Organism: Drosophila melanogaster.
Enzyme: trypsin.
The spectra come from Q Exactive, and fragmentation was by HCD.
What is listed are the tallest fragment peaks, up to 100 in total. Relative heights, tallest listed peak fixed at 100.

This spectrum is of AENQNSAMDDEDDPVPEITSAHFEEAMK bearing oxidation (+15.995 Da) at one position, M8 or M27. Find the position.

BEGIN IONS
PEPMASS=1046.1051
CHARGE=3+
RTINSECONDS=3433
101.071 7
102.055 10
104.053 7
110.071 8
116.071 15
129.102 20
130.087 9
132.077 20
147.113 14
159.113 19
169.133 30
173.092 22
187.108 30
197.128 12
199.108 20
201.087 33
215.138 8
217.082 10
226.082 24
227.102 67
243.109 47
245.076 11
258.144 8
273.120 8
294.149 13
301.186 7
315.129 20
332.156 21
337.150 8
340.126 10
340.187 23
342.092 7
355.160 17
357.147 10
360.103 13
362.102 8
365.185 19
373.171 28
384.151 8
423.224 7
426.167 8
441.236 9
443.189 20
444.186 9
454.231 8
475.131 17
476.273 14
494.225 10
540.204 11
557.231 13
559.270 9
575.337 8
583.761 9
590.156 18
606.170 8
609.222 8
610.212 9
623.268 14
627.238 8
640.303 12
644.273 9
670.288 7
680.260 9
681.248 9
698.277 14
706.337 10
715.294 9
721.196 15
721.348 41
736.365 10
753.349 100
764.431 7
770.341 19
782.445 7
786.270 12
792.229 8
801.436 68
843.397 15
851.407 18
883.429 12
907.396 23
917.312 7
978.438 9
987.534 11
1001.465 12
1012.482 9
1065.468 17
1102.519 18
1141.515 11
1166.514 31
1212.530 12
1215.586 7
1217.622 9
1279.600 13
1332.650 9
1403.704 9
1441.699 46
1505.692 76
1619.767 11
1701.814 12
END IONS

Answer: M27 (AENQNSAMDDEDDPVPEITSAHFEEAM[Oxidation]K). Evidence: y13++ at 753.349, y10 at 1166.514 and y13 at 1505.692. Fits M27. Does not fit M8.

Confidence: near certain, 99%
Marked peaks:
101.071: immonium Q
102.055: immonium E
104.053: immonium M
110.071: immonium H
129.102: y1-H2O
130.087: y1-NH3
147.113: y1
173.092: a2
201.087: b2
273.120: internal NSA
294.149: y2
301.186: y3-CH4SO
315.129: b3
340.187: internal PEI
342.092: internal DDE-H2O
360.103: internal DDE
362.102: internal MDD
365.185: y3
423.224: internal PVPE
441.236: internal PEIT
443.189: b4
444.186: internal NQNS
475.131: internal DDED
494.225: y4
540.204: b5-NH3
557.231: b5
559.270: y5-CH4SO
583.761: y10++
623.268: y5
627.238: b6-NH3
640.303: y11++
698.277: b7-NH3
706.337: y6-CH4SO
715.294: b7
721.348: y13-CH4SO++
753.349: y13++
770.341: y6
843.397: y7-CH4SO
851.407: y15++
907.396: y7
978.438: y8
1001.465: y9-CH4SO
1065.468: y9
1102.519: y10-CH4SO
1166.514: y10
1279.600: y11
1441.699: y13-CH4SO
1505.692: y13
1701.814: y15